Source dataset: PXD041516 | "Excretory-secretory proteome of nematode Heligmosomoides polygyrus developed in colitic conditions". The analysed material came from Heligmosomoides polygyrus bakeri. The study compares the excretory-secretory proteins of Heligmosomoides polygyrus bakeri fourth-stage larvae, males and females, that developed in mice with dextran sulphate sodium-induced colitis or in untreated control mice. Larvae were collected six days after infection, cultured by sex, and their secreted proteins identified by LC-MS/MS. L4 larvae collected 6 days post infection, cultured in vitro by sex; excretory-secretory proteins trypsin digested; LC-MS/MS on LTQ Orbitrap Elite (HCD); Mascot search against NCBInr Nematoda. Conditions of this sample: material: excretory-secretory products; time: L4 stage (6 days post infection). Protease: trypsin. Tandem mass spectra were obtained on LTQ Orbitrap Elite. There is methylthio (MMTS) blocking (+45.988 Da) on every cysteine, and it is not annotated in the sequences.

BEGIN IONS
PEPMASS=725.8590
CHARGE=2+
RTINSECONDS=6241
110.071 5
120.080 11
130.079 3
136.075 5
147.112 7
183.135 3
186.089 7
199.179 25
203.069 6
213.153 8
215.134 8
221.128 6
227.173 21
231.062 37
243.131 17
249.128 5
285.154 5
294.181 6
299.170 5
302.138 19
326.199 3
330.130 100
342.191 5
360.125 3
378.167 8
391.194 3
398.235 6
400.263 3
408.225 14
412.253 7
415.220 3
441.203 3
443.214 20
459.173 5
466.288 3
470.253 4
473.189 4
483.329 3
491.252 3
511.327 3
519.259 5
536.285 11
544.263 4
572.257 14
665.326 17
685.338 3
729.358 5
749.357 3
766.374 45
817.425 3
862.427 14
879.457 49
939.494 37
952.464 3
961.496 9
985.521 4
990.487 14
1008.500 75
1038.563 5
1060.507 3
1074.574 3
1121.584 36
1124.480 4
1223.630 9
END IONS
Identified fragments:
| m/z | ion |
|---|---|
| 120.08 | Imm-F |
| 147.11 | y1 |
| 203.07 | a2 |
| 231.06 | b2 |
| 294.18 | y2 |
| 302.14 | a3 |
| 330.13 | b3 |
| 391.19 | y3-NH3 |
| 408.23 | y3 |
| 415.22 | a4 |
| 443.21 | b4 |
| 519.26 | y4-NH3 |
| 536.29 | y4 |
| 544.26 | a5 |
| 572.26 | b5 |
| 665.33 | y5 |
| 685.34 | b6 |
| 766.37 | y6 |
| 862.43 | y7-NH3 |
| 879.46 | y7 |
| 990.49 | y8-H2O |
| 1008.50 | y8 |
| 1121.58 | y9 |
Ranking: {"DDVIELTEQNFK": "99%"}
Mods: none
Bonds covered: 10 of 11
Protein match: Protein disulfide-isomerase A6 homolog (HPBE_LOCUS20511, A0A183GE00)
Protein positions: 55-66
Taxon: Heligmosomoides polygyrus
Probable co-eluting peptide: TFEIVGSLTEAER/2 at m/z 726.37, with b3 378.17, b4 491.25, y9 961.50, y10 1074.57